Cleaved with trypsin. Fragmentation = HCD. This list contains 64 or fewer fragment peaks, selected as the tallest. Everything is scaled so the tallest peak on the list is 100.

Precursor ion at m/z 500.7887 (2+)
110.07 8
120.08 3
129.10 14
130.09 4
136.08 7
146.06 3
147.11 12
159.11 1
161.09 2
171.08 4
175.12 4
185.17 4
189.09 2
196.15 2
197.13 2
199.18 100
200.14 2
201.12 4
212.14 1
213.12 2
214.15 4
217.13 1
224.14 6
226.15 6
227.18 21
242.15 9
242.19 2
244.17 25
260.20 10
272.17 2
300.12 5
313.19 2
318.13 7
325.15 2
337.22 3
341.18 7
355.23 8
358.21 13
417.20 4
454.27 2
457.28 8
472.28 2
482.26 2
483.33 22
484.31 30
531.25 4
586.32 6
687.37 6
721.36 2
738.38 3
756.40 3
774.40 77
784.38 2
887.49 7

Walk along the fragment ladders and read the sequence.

The 2+ precursor at m/z 500.7887 corresponds to a neutral mass of 999.563 Da.

y series, read from the C-terminus, starting from water plus a proton (19.018):
y1 147.11: +128.09 = K
y2 244.17: +97.06 = P
y3 358.21: +114.04 = N
y4 457.28: +99.07 = V
y5 586.32: +129.04 = E
y6 687.37: +101.05 = T
y7 774.40: +87.03 = S
y8 887.49: +113.09 = L/I
From the last y ion to the whole peptide (MH+): 113.08 = L/I

Result: LISTEVNPK, 999.560 Da (calculated). These steps cannot tell L from I.

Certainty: very high, 99%
Fragment ions: 147.11 y1, 244.17 y2, 358.21 y3, 457.28 y4, 586.32 y5, 687.37 y6, 774.40 y7, 887.49 y8, 227.18 b2, 129.10 y1-H2O, 130.09 y1-NH3, 226.15 y2-H2O, 341.18 y3-NH3, 756.40 y7-H2O, 199.18 a2, 161.09 int. ST-CO, 171.08 int. ST-H2O, 189.09 int. ST, 201.12 int. IS, 300.12 int. STE-H2O, 318.13 int. STE, 417.20 int. STEV